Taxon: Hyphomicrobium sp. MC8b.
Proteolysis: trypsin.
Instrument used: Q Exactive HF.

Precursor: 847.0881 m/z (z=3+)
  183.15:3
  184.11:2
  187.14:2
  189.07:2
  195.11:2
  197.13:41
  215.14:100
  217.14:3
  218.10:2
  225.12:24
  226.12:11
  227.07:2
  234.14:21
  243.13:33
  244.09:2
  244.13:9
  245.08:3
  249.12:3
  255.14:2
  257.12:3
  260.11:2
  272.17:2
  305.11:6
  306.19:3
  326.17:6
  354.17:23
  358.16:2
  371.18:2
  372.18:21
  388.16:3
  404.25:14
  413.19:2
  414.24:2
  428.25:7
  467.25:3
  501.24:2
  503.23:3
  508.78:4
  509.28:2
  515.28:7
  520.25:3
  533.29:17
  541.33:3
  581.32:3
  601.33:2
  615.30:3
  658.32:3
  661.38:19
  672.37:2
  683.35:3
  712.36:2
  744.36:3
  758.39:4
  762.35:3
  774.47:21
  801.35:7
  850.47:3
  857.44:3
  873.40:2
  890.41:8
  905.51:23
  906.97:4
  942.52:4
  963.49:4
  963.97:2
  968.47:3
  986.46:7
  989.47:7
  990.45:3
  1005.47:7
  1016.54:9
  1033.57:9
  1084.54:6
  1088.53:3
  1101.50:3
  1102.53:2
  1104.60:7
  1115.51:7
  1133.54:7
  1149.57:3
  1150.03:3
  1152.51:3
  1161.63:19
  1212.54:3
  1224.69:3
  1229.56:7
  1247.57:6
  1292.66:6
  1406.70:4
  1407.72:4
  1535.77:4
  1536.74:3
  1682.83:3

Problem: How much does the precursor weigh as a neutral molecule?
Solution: Using (m/z − 1.00728) × 3, the mass is 2538.242 Da.

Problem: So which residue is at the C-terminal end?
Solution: K (lysine).

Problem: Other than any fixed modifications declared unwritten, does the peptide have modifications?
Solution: No reportable modification.

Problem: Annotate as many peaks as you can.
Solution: 234.14 y2, 404.25 y4, 533.29 y5, 661.38 y6, 774.47 y7, 905.51 y8, 1033.57 y9, 1104.60 y10, 1161.63 y11, 581.32 y11(2+), 1292.66 y12, 1406.70 y13, 1535.77 y14, 1682.83 y15, 963.49 y17(2+), 1084.54 y19(2+), 243.13 b2, 372.18 b3, 1133.54 b9, 1247.57 b10, 515.28 y5-H2O, 1016.54 y9-NH3, 508.78 y9-NH3(2+), 225.12 b2-H2O, 354.17 b3-H2O, 467.25 b4-H2O, 986.46 b8-H2O, 1115.51 b9-H2O, 1229.56 b10-H2O, 215.14 a2, 189.07 int MG, 227.07 int ED-H2O, 244.09 int EN, 245.08 int ED, 257.12 int GAQ, 260.11 int QM, 358.16 int LED, 388.16 int MGAQ, 428.25 int KEVA, 1407.72 y13+i

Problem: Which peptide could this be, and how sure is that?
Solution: EIELEDKFENMGAQMLKEVASK [confident]

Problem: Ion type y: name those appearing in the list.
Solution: y2, y4, y5, y6, y7, y8, y9, y10, y11, y12, y13, y14, y15, y17 and y19.